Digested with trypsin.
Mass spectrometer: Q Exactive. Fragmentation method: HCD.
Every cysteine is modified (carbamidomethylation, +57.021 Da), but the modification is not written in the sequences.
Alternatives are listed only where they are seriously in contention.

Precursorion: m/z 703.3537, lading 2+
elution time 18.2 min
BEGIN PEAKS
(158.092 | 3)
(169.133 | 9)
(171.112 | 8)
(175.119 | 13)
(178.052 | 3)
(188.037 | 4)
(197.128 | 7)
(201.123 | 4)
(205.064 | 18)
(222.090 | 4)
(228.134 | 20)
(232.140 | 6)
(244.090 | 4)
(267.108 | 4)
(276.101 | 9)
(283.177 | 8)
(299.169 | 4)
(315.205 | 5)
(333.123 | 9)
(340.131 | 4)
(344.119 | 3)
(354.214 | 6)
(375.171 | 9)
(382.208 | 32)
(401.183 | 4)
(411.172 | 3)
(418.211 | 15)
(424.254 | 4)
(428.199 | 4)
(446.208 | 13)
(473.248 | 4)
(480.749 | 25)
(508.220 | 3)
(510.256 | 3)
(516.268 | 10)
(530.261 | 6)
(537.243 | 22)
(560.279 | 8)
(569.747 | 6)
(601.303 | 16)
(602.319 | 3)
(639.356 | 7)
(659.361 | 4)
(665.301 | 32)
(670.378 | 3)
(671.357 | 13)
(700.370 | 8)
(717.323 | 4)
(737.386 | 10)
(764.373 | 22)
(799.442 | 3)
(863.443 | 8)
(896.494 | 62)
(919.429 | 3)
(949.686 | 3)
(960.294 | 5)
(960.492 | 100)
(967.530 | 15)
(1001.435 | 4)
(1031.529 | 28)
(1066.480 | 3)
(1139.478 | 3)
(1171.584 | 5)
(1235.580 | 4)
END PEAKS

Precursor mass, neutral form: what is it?
Mass (neutral) 1404.693 Da, computed as (m/z − 1.00728) × 2.

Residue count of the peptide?
The peptide has 14 residues.

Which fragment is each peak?
960.49  y9
896.49  y9-CH4SO
665.30  y6
382.21  b5-CH4SO
1031.53  y10
480.75  y9++
537.24  y5
764.37  y7
228.13  b3
205.06  int. GM(ox)
601.30  y6-CH4SO
418.21  a5
967.53  y10-CH4SO
175.12  y1
446.21  b5
516.27  y10++
375.17  b4
276.10  int. GM(ox)A
169.13  int. PV-CO
171.11  b2
700.37  y7-CH4SO
863.44  y8
197.13  int. PV
1171.58  y12-CH4SO
473.25  y5-CH4SO
1235.58  y12
428.20  b5-H2O
424.25  int. PVVQ
799.44  y8-CH4SO
158.09  y1-NH3

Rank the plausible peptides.
- GIGM(ox)APVVQGGM(ox)TR [0.90]

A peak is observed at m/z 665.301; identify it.
The ion y6 accounts for m/z 665.301: the last 6 residues (QGGMTR), charge 1+.

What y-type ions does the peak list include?
y1, y5, y6, y7, y8, y9, y10 and y12.

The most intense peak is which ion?
The identity of the m/z 960.492 peak is y9: the last 9 residues (PVVQGGMTR), charge 1+.